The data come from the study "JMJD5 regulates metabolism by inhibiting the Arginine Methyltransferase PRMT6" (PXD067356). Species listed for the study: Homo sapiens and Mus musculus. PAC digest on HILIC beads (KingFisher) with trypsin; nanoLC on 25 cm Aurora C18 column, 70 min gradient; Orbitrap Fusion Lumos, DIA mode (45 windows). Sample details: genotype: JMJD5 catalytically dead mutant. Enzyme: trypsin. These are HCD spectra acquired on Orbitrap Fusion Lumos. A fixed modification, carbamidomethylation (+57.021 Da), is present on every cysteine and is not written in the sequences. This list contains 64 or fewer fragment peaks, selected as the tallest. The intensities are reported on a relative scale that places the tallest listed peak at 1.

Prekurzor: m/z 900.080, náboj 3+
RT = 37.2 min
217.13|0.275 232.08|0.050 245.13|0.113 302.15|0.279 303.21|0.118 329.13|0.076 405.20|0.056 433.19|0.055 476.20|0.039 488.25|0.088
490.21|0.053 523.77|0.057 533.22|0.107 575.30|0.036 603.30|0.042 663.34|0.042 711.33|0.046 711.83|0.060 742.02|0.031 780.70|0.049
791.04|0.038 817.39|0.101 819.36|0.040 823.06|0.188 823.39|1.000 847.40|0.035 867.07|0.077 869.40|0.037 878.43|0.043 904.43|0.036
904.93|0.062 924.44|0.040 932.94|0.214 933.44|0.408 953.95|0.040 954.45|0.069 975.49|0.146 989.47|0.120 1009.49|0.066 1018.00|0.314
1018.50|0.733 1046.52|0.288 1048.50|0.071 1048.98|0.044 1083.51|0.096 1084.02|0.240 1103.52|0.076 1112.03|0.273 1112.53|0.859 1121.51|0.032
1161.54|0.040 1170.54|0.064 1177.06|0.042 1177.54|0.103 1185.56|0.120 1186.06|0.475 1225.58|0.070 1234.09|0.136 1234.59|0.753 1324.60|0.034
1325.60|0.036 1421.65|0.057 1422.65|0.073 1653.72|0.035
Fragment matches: y2 +RK (303.21), y6 (663.34), y8 +SQ (878.43), y9 +P (975.49), y9++ (488.25), y10 +A (1046.52), y10++ (523.77), y11 +D (1161.54), y16++ (847.40), y17++ +N (904.43), y18++ +G (932.94), y19++ +L (989.47), y20++ +G (1018.00), y21++ +M (1083.51), y22++ +G (1112.03), y23++ +F (1185.56), y24++ +P (1234.09), y24+++ (823.06), b2 +(+43.01)-GM (232.08), b3 +P (329.13), b4 +F (476.20), b5 +G (533.22), y18-NH3++ (924.44), y20-NH3++ (1009.49), y22-NH3++ (1103.52), y23-NH3++ (1177.06), y24-NH3++ (1225.58), int PFG (302.15), int MPFG (433.19), int PFGMG (490.21), int PFGMGL (603.30), y17++ M+1 (904.93), y18++ M+1 (933.44), y20++ M+1 (1018.50), y21++ M+1 (1084.02)
Match: (+43.01)-GMPFGMGLGNTSRSTDAPSQSTGDRK
P(correct): 85%
Monoisotopic mass: 2697.2235 Da | Neutral mass: 2697.218 Da